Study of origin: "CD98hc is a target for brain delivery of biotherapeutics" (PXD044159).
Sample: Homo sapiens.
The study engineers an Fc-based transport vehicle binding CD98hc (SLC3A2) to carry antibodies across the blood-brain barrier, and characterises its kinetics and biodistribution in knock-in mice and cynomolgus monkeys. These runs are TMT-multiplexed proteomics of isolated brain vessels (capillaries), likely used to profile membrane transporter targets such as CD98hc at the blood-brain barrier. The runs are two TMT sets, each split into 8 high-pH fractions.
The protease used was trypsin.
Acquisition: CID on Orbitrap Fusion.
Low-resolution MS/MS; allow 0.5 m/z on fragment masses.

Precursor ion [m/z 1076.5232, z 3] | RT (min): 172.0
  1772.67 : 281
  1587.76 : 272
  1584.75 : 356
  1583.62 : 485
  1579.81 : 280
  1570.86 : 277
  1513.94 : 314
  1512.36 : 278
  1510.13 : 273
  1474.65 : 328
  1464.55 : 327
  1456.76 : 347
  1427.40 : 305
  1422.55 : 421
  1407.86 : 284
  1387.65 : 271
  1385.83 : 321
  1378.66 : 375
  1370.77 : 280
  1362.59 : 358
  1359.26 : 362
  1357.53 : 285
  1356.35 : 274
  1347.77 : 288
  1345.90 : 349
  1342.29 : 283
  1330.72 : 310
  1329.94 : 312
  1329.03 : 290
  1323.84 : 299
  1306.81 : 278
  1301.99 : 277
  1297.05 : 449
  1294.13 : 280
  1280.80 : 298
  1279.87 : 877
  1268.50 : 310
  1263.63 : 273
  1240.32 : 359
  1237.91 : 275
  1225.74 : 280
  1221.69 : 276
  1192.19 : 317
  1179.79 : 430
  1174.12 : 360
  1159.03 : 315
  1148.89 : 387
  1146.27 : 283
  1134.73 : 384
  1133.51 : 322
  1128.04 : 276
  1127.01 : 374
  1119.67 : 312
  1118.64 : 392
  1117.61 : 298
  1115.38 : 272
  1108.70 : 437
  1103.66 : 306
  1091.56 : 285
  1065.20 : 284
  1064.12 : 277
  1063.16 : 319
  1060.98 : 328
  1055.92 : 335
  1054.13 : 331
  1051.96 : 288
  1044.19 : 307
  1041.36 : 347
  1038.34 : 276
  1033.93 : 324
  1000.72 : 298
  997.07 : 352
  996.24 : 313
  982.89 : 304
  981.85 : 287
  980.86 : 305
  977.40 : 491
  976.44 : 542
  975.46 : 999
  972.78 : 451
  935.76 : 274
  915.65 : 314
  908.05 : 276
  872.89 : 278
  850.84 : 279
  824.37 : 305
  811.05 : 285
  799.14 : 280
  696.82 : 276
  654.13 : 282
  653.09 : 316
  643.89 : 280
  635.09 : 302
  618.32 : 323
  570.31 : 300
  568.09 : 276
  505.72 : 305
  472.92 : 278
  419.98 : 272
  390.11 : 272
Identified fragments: y3 +LEK(tmt) (618.32), y6 +PEM (975.46), y7 +Q (1103.66), y12 (1772.67), y14^2+ +AF (996.24), y15^2+ +E (1060.98), y17^2+ +PV (1159.03), y21^2+ (1329.94), y23^2+ +AN (1422.55), b6 (570.31), b12 (1108.70), b16 (1570.86), b20^2+ (1063.16), b21^2+ +Q (1127.01), b23^2+ +PE (1240.32), b25^2+ +ML (1362.59), y19-H2O^2+ (1221.69), y25-H2O^2+ (1512.36), b12-NH3 (1091.56), b18-H2O^2+ (908.05), b20-H2O^2+ (1054.13), y6 13C (976.44)
Top candidate: VSVVANTPSGPVEAFDFDEYQPEMLEK(tmt)
P(correct): 0.80
Alternative assignments: another sequence or form - 0.20
Neutral mass: 3226.548 Da